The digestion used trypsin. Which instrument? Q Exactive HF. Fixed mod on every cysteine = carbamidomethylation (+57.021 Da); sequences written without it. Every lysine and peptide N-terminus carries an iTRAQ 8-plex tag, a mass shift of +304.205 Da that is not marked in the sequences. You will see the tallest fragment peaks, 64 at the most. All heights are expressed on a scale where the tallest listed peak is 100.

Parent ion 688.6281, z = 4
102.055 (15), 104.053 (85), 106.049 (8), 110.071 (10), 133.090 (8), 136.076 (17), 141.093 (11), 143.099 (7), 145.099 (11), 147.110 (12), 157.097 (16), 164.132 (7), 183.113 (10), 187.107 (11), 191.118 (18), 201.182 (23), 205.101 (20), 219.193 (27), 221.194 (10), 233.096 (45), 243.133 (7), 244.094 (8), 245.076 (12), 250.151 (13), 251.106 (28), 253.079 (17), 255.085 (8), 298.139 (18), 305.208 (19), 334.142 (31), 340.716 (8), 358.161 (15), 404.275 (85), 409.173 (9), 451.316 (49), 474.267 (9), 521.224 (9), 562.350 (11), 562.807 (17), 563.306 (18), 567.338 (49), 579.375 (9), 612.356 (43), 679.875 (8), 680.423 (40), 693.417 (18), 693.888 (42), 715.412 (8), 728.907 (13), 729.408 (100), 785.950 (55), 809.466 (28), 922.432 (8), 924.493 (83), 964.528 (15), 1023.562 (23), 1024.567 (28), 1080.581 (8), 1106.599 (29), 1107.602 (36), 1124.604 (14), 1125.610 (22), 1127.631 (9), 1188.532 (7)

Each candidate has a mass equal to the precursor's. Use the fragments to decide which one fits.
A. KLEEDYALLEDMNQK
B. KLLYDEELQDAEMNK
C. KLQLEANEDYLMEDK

A. The b and y ions that match come to 8 for A, 1 for B and 1 for C.

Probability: 99%
Interpreted peaks: 451.316 = y1 | 579.375 = y2 | 693.417 = y3 | 612.356 = b5(2+) | 693.888 = b6(2+) | 729.408 = b7(2+) | 785.950 = b8(2+) | 964.528 = b11(2+) | 562.350 = y2-17 | 358.161 = int(LED) | 102.055 = imm E | 104.053 = imm M | 136.076 = imm Y